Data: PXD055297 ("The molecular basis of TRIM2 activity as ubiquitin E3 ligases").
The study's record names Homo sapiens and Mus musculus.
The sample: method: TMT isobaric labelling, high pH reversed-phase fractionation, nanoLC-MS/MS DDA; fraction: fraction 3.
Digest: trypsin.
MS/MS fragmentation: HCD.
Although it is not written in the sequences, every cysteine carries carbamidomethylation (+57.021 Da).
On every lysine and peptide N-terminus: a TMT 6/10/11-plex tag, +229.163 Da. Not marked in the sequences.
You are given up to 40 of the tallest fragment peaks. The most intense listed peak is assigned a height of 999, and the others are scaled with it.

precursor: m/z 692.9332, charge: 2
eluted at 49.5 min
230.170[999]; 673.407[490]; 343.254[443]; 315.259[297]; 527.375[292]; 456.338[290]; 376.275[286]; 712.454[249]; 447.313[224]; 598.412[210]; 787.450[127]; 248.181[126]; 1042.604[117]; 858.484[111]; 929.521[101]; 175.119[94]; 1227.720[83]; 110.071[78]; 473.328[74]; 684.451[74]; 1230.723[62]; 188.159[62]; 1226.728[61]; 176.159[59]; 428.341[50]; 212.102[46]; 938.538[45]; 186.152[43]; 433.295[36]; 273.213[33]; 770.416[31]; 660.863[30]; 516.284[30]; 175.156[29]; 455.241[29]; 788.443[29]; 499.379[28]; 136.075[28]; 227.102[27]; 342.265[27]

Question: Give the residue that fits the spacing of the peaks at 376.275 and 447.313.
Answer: A difference of 71.038 is observed; it matches alanine (A), residue mass 71.037.

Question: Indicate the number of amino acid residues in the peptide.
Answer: It has 9 residues.

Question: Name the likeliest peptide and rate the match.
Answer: ILAANPEAK
How sure: secure, 99%

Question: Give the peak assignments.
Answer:
ion	m/z
internal NP	212.102
internal PE	227.102
tag ion	230.170
a1	315.259
b1	343.254
y1	376.275
a2	428.341
y2	447.313
b2	456.338
a3	499.379
b3	527.375
b4	598.412
y4	673.407
b5	712.454
y5-NH3	770.416
y5	787.450
y6	858.484
y7	929.521
y8	1042.604

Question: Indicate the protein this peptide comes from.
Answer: SUN domain-containing ossification factor (SUCO, Q9UBS9, Homo sapiens), residues 319 to 327 (shared; other genes: 1).

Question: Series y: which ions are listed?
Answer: y1, y2, y4, y5, y6, y7 and y8.

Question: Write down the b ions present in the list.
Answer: b1, b2, b3, b4 and b5.

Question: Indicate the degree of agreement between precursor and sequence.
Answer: The theoretical m/z is 692.9318, which gives an error of +1.9 ppm.